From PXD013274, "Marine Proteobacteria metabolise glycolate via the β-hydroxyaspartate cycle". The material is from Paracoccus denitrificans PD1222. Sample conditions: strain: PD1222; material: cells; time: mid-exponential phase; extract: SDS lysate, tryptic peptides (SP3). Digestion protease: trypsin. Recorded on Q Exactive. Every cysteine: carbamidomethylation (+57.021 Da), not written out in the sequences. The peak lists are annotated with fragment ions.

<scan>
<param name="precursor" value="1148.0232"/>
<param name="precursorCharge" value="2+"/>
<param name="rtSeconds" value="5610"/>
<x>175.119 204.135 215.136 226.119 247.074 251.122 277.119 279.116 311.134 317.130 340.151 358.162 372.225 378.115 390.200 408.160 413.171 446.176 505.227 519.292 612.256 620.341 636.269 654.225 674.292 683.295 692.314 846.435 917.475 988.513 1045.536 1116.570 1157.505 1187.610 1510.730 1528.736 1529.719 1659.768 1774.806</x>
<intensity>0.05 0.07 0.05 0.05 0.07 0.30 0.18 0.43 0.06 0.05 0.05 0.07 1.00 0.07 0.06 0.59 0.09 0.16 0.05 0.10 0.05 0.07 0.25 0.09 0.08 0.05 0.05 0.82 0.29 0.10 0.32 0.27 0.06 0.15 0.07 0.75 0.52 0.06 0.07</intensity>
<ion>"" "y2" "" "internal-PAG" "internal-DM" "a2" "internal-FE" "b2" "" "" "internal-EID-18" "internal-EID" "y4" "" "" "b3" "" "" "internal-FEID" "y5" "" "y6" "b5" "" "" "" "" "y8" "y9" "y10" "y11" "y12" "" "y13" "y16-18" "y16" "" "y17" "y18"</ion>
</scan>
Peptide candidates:
* MFEIDMPDEAAGAAPETFPAGK - almost certain, 99%
Chemical formula: C101H151N23O34S2
Error: +3.6 ppm
Bond coverage: 15 of 21
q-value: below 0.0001
Source protein: Replication protein, putative (Pden_2912, A1B652)
Protein's organism: Paracoccus denitrificans
Observed mass: 2294.032 Da
Stretches of unproven order: M1-F2, P7-E9, P15-E16, P19-A20, G21-K22